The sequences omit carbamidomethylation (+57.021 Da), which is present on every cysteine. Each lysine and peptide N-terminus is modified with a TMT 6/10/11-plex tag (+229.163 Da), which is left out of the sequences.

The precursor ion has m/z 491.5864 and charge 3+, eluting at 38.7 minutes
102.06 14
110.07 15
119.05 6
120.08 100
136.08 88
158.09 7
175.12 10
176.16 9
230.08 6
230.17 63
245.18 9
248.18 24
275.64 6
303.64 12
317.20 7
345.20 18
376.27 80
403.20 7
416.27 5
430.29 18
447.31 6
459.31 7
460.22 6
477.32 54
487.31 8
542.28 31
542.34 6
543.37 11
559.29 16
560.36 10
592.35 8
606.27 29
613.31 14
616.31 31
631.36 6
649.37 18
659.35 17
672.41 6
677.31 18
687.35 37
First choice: M[+15.9949]NDAFGDTK
ID confidence: 99%
Runners-up: none close
Mods: oxidation on M1
Chemical formula: C57[13C]8H103N13[15N]2O21S
Matched intensity: 51%
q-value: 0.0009
Taxon: Mus musculus
Observed mass: 1471.737 Da
Peaks accounted for: 120.08: immonium F, 230.17: tag ion, 376.27: y1+, 459.31: y2-H2O+, 477.32: y2+, 542.28: b3-CH4SO+, 592.35: y3+, 606.27: b3+, 613.31: b4-CH4SO+, 631.36: y4-H2O+, 649.37: y4+, 677.31: b4+

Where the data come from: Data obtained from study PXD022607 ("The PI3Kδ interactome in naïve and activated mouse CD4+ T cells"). The material is from Mus musculus. The peptides result from digestion with trypsin. Instrument used: Q Exactive Plus. Fragmentation used: HCD.